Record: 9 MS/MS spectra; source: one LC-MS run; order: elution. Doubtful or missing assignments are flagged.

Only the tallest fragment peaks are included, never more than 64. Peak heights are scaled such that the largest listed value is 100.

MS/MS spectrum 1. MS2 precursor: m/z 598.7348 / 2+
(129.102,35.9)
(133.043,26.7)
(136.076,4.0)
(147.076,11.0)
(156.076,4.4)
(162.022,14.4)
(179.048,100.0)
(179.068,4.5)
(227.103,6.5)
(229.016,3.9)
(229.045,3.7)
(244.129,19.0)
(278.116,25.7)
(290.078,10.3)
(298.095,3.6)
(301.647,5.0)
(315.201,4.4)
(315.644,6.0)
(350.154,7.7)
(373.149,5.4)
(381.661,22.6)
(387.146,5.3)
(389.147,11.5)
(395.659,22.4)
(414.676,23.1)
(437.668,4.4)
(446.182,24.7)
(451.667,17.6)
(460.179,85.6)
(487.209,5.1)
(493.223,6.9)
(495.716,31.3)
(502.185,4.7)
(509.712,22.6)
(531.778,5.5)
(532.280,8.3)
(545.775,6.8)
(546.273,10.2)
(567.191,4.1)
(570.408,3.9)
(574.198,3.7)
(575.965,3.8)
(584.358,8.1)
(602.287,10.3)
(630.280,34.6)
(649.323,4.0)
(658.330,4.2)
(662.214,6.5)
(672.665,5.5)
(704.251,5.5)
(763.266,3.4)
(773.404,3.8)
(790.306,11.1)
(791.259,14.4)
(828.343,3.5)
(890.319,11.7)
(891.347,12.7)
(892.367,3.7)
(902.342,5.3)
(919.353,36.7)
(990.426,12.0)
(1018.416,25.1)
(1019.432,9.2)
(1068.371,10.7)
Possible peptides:
1. KGC[+57.0215]FHC[+57.0215]EVC[+57.0215]: 99%
Mass error: -1.9 ppm | Share of listed intensity explained: 57% | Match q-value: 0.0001 | Species: Homo sapiens | Order not fixed by the main ion series: G2-F4
Fragment assignments: y1+ = 179.048; y2+ = 278.116; y4+ = 567.191; y5+ = 704.251; y8+ = 1068.371; b4+ = 493.223; b5+ = 630.280; b5++ = 315.644; b6+ = 790.306; b6++ = 395.659; b7+ = 919.353; b7++ = 460.179; b8+ = 1018.416; b8++ = 509.712; y3-H2O+ = 389.147; b6-NH3++ = 387.146; b7-NH3+ = 902.342; b7-NH3++ = 451.667; a5+ = 602.287; a8+ = 990.426; internal-C[+57.0215]E = 290.078; internal-HC[+57.0215] = 298.095; internal-GC[+57.0215]FH = 502.185; imm. C(cam) = 133.043

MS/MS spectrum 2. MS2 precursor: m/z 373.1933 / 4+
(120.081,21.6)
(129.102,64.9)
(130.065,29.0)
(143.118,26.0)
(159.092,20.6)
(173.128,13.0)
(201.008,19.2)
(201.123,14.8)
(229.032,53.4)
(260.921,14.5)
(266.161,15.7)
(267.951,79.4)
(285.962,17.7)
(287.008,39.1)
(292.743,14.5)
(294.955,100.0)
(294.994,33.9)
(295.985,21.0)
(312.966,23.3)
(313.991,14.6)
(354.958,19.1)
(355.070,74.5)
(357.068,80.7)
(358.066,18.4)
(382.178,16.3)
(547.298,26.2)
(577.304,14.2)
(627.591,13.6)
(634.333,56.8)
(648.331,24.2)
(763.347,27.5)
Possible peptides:
1. KLEWAVDDEEKK: 60%
Fragment assignments: y5+ = 648.331; y6+ = 763.347; y6++ = 382.178; y1-H2O+ = 129.102; imm. W = 159.092

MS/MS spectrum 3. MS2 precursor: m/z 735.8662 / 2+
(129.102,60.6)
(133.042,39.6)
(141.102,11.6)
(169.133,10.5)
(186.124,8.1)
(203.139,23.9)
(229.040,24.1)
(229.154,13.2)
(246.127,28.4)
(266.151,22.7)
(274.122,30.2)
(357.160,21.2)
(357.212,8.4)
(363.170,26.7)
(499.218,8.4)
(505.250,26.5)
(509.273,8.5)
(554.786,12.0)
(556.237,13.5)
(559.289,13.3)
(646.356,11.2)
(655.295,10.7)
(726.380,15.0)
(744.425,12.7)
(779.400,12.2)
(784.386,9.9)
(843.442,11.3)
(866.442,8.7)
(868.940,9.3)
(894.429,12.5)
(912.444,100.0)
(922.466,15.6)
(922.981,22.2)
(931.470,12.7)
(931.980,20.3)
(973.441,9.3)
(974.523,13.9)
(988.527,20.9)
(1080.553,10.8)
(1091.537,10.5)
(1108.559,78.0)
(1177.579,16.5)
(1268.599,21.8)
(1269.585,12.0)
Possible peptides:
1. KEVGPTNADPVC[+57.0215]LA: 90%
Mass error: -0.4 ppm | Share of listed intensity explained: 55% | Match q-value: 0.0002 | Species: Homo sapiens | Order not fixed by the main ion series: K1-V3, G4-N7, A8-D9, L13-A14
Fragment assignments: y2+ = 203.139; y3+ = 363.170; y5+ = 559.289; b3+ = 357.212; b7+ = 726.380; b9+ = 912.444; b10++ = 505.250; b11+ = 1108.559; b11++ = 554.786; b12+ = 1268.599; b8-H2O+ = 779.400; b9-H2O+ = 894.429; b11-NH3+ = 1091.537; internal-C[+57.0215]L-CO = 246.127; internal-C[+57.0215]L = 274.122; internal-PVC[+57.0215] = 357.160; internal-PTNAD = 499.218; imm. C(cam) = 133.042

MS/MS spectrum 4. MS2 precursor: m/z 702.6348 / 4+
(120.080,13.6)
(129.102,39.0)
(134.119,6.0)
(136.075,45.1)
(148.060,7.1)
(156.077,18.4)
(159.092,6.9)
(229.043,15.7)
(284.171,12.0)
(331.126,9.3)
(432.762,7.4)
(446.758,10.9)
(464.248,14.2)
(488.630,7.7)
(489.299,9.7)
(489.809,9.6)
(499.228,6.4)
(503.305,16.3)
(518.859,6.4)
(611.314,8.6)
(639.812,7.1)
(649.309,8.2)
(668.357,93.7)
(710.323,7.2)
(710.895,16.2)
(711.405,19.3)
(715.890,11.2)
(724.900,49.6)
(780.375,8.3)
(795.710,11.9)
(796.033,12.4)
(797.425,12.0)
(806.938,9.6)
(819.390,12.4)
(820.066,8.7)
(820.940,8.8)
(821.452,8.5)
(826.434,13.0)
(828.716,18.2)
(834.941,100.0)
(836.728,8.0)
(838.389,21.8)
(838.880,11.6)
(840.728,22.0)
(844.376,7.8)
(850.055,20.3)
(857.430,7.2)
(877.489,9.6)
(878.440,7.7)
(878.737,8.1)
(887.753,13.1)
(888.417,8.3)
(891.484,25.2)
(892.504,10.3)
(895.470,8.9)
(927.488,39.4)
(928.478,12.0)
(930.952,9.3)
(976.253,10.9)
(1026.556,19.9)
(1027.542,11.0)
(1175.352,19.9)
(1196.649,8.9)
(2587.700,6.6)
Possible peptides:
1. KNLRVGSHITGGDIYGIVSENSLIKH: 90%
Mass error: +0.4 ppm | Share of listed intensity explained: 49% | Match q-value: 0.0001 | Species: Homo sapiens | Order not fixed by the main ion series: K1-H8, T10-D13, S19-I24
Fragment assignments: y1+ = 156.077; y2+ = 284.171; y8+ = 927.488; y8++ = 464.248; y9+ = 1026.556; y11+ = 1196.649; b8+ = 892.504; b8++ = 446.758; b9++ = 503.305; b13++ = 668.357; b14++ = 724.900; b16++ = 834.941; b17++ = 891.484; b14-H2O++ = 715.890; b15-H2O++ = 797.425; b16-NH3++ = 826.434; internal-SEN = 331.126; imm. Y = 136.075

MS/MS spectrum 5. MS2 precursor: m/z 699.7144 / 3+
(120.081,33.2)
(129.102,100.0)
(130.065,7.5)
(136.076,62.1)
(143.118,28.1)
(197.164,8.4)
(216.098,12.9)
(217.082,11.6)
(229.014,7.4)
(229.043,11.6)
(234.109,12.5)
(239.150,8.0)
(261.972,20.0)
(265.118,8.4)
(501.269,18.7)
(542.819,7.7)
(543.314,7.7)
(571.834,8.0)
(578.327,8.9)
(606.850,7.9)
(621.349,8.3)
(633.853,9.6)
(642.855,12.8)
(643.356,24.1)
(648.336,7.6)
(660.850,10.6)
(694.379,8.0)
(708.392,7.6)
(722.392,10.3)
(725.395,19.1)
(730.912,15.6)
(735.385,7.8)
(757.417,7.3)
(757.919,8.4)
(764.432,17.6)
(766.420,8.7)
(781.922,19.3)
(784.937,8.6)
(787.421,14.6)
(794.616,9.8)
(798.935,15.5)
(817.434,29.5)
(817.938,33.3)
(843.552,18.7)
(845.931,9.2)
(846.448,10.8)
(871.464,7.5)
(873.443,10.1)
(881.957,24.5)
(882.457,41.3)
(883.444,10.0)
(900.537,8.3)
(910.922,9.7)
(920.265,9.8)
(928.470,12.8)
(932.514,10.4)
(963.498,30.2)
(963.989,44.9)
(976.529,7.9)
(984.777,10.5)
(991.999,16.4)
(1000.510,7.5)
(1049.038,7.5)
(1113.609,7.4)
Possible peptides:
1. KQLGETLTELKAHFPGLQS: 90%
Mass error: -2.5 ppm | Share of listed intensity explained: 18% | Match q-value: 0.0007 | Species: Homo sapiens | Order not fixed by the main ion series: K1-E9, A12-H13, P15-L17, Q18-S19
Fragment assignments: y2+ = 234.109; y5+ = 501.269; y6+ = 648.336; b9+ = 1000.510; b10+ = 1113.609; b11++ = 621.349; b13++ = 725.395; b14++ = 798.935; b17++ = 932.514; y2-H2O+ = 216.098; y2-NH3+ = 217.082; y18-NH3++ = 976.529; b2-H2O+ = 239.150; b2-H2O++ = 120.081

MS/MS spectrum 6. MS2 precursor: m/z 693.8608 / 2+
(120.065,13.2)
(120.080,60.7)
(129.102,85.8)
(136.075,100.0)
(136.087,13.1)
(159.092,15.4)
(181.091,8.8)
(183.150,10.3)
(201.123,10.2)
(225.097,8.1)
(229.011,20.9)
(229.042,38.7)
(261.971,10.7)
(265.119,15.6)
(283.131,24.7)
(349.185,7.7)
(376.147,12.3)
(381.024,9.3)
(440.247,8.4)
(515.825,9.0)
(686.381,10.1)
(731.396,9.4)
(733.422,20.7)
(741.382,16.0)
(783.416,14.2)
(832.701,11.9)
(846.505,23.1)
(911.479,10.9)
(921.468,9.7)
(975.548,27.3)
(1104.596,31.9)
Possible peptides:
1. KVSFLSALEEYT: 90%
Mass error: -0.6 ppm | Share of listed intensity explained: 49% | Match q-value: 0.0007 | Species: Homo sapiens | Order not fixed by the main ion series: K1-A7
Fragment assignments: y1+ = 120.065; y2+ = 283.131; b7+ = 733.422; b8+ = 846.505; b9+ = 975.548; b10+ = 1104.596; y2-H2O+ = 265.119; internal-LS = 201.123; imm. F = 120.080; imm. Y = 136.075

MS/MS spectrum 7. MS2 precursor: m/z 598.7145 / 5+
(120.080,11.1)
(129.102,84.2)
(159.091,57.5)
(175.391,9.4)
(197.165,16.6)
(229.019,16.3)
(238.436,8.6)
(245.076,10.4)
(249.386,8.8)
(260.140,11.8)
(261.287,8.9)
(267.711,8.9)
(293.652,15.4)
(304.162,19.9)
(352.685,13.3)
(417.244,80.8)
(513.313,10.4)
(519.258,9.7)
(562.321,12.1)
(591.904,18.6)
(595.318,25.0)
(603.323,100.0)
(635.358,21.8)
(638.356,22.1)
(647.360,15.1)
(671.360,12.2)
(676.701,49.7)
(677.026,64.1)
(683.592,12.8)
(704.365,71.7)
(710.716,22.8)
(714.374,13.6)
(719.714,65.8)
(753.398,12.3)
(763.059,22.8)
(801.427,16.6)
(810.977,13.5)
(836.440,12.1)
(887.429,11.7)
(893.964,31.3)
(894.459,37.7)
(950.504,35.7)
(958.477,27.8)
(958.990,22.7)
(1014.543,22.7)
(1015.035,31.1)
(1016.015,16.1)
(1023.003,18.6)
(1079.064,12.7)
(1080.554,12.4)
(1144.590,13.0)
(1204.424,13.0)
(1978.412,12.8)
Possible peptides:
1. KLADSLRLQQLFRDVEDEETWIRE: 90%
Mass error: +1.9 ppm | Share of listed intensity explained: 43% | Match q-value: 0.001 | Species: Homo sapiens | Order not fixed by the main ion series: K1-Q9, Q10-D14, V15-E16, R23-E24
Fragment assignments: y2+ = 304.162; y3+ = 417.244; y4+ = 603.323; y5+ = 704.365; y5++ = 352.685; b9++ = 513.313; b14+++ = 562.321; b16+++ = 638.356; b17++ = 1014.543; b17+++ = 676.701; b18++ = 1079.064; b18+++ = 719.714; y4-NH3++ = 293.652; internal-ED = 245.076; imm. F = 120.080; imm. W = 159.091

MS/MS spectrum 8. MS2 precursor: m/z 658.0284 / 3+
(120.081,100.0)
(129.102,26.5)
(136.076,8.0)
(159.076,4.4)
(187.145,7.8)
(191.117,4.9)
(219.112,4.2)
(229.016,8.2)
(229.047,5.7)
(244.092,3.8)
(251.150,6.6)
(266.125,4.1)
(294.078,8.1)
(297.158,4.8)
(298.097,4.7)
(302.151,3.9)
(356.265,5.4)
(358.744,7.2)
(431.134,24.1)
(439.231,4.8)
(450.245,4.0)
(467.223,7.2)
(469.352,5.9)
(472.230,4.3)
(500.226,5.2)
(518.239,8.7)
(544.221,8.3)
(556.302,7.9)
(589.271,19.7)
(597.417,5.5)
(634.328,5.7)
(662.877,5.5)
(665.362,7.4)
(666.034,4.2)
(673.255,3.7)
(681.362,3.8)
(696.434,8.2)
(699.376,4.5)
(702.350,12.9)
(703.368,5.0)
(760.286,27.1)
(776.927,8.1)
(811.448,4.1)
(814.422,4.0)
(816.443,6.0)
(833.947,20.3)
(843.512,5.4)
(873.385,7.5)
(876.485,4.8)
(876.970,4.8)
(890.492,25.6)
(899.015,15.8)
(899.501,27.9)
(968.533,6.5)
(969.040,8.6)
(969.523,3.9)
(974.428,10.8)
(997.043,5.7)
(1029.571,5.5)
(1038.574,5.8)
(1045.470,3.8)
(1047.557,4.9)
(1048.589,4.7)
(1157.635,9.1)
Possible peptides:
1. KIAALQAFADQLIAAGHYA: 90%
Mass error: +2.8 ppm | Share of listed intensity explained: 30% | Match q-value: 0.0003 | Species: Homo sapiens | Order not fixed by the main ion series: K1-A7, A9-D10, A15-A19
Fragment assignments: y5+ = 518.239; y6+ = 589.271; y7+ = 702.350; b7+ = 696.434; b8+ = 843.512; b10+ = 1029.571; b11+ = 1157.635; internal-AGH = 266.125; imm. F = 120.081; imm. Y = 136.076

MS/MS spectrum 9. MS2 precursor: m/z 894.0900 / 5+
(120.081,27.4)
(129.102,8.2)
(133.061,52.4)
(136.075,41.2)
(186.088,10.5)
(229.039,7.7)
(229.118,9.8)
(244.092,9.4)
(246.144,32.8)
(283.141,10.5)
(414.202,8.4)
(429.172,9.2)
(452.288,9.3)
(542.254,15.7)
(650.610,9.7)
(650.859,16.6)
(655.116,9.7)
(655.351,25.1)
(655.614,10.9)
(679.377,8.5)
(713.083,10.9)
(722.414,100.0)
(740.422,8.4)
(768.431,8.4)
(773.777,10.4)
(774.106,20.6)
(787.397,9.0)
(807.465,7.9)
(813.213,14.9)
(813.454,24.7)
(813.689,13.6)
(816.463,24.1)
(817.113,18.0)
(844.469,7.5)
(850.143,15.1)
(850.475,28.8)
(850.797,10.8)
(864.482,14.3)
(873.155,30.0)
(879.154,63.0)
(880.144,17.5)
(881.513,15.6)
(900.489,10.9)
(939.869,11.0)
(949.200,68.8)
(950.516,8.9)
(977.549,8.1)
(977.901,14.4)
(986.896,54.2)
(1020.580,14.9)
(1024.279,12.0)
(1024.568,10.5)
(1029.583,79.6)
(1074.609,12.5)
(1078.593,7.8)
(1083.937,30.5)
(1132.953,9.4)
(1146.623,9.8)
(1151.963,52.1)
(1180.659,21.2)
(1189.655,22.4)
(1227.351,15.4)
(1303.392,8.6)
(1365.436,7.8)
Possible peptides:
1. KGILRTPDTIRRFQSVPAQPGQTSPLLQYFGILLDQGQLN: 90%
Mass error: -2.2 ppm | Share of listed intensity explained: 70% | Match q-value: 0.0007 | Species: Homo sapiens | Order not fixed by the main ion series: K1-D8, T9-Q19, P20-G21, P25-L26, L34-D35, Q36-Q38
Fragment assignments: y1+ = 133.061; y2+ = 246.144; y7+ = 787.397; y8+ = 900.489; b8+ = 881.513; b19+++ = 722.414; b21+++ = 773.777; b22+++ = 816.463; b23+++ = 850.143; b24+++ = 879.154; b26+++ = 949.200; b27+++ = 986.896; b28+++ = 1029.583; b29+++ = 1083.937; b30+++ = 1132.953; b31+++ = 1151.963; b32+++ = 1189.655; b33+++ = 1227.351; b35+++ = 1303.392; y2-NH3+ = 229.118; y4-NH3+ = 414.202; y5-NH3+ = 542.254; b8-NH3+ = 864.482; b19-NH3++ = 1074.609; internal-GQ = 186.088; internal-DQ = 244.092; internal-QPG = 283.141; internal-DQGQ = 429.172; internal-PLLQ = 452.288; imm. F = 120.081; imm. Y = 136.075; b21+++ 13C = 774.106; b23+++ 13C = 850.475

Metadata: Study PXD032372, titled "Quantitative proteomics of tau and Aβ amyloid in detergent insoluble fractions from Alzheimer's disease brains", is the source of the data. The analysed material came from Homo sapiens. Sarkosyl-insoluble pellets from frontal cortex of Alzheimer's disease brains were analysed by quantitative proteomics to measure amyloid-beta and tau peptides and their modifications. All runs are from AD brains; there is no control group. Sample details: material: frontal cortex; clinical group: Alzheimer's disease. Digestion was done with Lys-N. Fragmentation by HCD; spectra measured on Orbitrap Eclipse.